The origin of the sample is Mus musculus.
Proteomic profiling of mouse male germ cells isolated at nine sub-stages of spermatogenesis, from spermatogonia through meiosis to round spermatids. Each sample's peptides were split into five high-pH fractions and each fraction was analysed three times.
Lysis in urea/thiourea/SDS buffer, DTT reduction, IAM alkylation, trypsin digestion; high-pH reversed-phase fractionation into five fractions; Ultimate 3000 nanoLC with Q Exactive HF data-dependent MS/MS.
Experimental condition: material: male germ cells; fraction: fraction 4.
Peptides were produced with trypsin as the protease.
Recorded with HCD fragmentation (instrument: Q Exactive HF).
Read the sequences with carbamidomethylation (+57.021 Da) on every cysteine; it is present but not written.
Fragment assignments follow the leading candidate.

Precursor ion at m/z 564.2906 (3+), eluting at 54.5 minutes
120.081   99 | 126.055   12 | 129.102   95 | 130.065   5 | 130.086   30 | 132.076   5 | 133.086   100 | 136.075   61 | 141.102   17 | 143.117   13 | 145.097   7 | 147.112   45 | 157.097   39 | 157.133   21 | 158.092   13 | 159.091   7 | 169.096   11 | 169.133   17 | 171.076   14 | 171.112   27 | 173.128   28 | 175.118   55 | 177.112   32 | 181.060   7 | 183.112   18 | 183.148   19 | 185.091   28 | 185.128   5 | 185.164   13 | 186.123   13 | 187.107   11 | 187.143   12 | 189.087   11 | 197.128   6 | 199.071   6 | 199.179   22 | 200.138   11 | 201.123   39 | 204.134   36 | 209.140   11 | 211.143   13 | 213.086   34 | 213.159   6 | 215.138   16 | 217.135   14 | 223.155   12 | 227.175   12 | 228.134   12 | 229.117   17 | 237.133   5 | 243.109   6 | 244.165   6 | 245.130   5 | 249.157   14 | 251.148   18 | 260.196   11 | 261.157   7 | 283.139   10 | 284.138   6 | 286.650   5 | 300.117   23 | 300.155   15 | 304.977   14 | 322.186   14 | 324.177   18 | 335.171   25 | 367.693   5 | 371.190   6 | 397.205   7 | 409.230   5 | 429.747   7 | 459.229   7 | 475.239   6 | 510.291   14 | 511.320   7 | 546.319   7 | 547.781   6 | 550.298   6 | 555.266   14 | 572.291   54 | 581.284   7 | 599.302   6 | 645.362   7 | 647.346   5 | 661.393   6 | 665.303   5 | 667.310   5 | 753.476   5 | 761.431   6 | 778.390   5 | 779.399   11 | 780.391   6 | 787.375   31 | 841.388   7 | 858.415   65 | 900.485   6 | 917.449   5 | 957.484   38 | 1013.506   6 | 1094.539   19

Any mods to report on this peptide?
No.

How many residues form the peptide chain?
The peptide is 15 residues long.

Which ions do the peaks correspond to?
a(2) = 157.097, y(1)-NH3 = 158.092, immonium W = 159.091, y(1) = 175.118, b(2) = 185.091, y(4)++ = 286.650, b(3) = 300.117, int. DIA = 300.155, int. ALH = 322.186, b(7)++ = 367.693, int. PDIA = 397.205, y(3) = 475.239, int. PDIAL = 510.291, y(9)++ = 547.781, y(4)-NH3 = 555.266, y(4) = 572.291, int. PDIALH = 647.346, y(6) = 787.375, y(7)-NH3 = 841.388, y(7) = 858.415, y(8) = 957.484, y(9) = 1094.539

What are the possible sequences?
- SPDIALHVASQPWNR - confident

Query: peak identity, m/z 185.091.
m/z 185.091 is assigned as b(2), that is, the first 2 residues (SP), charge 1+.

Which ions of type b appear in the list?
b2, b3 and b7.

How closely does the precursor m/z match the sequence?
The calculated value is m/z 564.2935, and the resulting error is -5.2 ppm.

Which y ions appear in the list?
y1, y3, y4, y6, y7, y8 and y9.